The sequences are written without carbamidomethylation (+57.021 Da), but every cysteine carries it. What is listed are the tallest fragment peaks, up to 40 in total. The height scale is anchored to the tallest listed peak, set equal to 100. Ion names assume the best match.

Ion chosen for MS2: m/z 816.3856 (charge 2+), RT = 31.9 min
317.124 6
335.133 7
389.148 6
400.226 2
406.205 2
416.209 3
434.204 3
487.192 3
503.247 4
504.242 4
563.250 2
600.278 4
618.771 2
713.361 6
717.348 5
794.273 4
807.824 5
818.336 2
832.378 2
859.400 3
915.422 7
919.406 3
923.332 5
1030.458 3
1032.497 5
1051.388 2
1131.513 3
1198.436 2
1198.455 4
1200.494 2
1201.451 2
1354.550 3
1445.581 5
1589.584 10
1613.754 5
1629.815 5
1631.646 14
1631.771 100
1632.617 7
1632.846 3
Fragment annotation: 487.192 = b4 | 600.278 = b5 | 713.361 = b6 | 717.348 = y7 | 832.378 = y8 | 915.422 = b8 | 919.406 = y9 | 1032.497 = y10 | 1631.771 = p
Match: HAYDLLSN(+0.98)GADAVER, probable, 90%
Modifications: deamidation on N8
Calculated mass: 1630.7587 Da
Mass error: -1.3 ppm
Source protein: Glutathione-regulated potassium-efflux system protein kefB (kefB, A0A0H3C409)
Residues: 517-531

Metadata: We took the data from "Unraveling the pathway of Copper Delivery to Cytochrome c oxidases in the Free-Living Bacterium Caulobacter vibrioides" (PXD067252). This sample is of Caulobacter vibrioides NA1000 origin. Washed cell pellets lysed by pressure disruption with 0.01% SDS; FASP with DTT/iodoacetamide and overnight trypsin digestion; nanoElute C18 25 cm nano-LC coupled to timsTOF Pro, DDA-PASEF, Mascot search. The digesting enzyme was trypsin. What were the spectra measured on? timsTOF Pro.